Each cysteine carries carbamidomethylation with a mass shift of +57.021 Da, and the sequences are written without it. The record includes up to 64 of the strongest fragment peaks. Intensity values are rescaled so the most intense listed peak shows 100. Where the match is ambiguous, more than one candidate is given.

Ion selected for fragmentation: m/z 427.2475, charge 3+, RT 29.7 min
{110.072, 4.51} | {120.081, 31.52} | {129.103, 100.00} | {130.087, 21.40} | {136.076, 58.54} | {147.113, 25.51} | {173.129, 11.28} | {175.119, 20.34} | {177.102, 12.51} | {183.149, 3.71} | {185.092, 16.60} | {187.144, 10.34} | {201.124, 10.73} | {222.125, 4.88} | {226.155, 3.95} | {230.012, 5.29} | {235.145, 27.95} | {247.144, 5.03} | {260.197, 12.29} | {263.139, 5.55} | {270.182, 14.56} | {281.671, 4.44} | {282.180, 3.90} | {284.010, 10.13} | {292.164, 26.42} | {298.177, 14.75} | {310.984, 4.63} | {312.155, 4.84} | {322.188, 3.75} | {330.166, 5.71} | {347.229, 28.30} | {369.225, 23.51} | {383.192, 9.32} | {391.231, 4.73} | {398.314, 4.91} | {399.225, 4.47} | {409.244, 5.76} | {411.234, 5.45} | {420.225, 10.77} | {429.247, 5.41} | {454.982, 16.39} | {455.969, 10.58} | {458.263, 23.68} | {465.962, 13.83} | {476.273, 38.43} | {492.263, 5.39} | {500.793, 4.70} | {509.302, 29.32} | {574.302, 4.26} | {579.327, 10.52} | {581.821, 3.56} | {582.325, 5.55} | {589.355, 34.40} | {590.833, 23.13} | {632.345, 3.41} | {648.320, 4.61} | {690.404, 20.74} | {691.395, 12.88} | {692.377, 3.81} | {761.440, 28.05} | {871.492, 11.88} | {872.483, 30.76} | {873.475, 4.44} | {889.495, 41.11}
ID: VYKQATIESLK
Certainty: 99%
Alternative assignments: n/a
Modifications: none
Molecular formula: C58H98N14O18
Monoisotopic mass: 1278.7184 Da
Error: +1.8 ppm
Intensity explained: 64%
Bond coverage: 10 of 10
From protein: Transcription elongation factor A N-terminal and central domain-containing protein 2 (TCEANC2, Q96MN5)
Species: Homo sapiens
Neutral mass: 1278.721 Da
Order not shown by the fragments: none
Fragment assignments:
- 129.103: y1-H2O
- 130.087: y1-NH3
- 136.076: immonium Y
- 147.113: y1
- 173.129: int SL-CO
- 201.124: int SL
- 235.145: a2
- 260.197: y2
- 263.139: b2
- 292.164: int YK
- 312.155: int IES-H2O
- 330.166: int IES
- 347.229: y3
- 391.231: b3
- 420.225: int YKQ
- 429.247: int KQAT
- 458.263: y4-H2O
- 476.273: y4
- 509.302: y9++
- 581.821: y10-H2O++
- 582.325: y10-NH3++
- 589.355: y5
- 590.833: y10++
- 690.404: y6
- 761.440: y7
- 871.492: y8-H2O
- 889.495: y8

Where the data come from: Sampled organism(s): Homo sapiens. Proteins were digested with trypsin. Spectra were acquired by HCD fragmentation.